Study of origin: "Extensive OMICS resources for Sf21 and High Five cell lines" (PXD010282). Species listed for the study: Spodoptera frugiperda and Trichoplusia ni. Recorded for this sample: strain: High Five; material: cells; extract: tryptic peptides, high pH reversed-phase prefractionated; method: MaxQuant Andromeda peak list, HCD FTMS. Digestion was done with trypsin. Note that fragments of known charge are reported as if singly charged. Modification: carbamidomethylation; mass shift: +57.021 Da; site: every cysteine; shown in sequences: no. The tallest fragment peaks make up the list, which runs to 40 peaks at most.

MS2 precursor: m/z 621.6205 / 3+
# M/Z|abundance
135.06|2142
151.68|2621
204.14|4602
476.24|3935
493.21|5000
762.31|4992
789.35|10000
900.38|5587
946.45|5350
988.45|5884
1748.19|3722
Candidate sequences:
1. RNNM(ox)ETLAQGEHFDGK: highly likely, 90%
Mods: oxidation on M4
Chemical formula: C76H119N25O28S
Theoretical neutral mass: 1861.8377 Da
Mass error: +1.1 ppm
Measured neutral mass: 1861.840 Da
Residues whose order the peaks leave open: R1-T6, G10-D14, G15-K16
Fragment assignments: 204.14 y2, 762.31 b6, 789.35 y7, 900.38 y8-NH3, 946.45 b8, 988.45 y9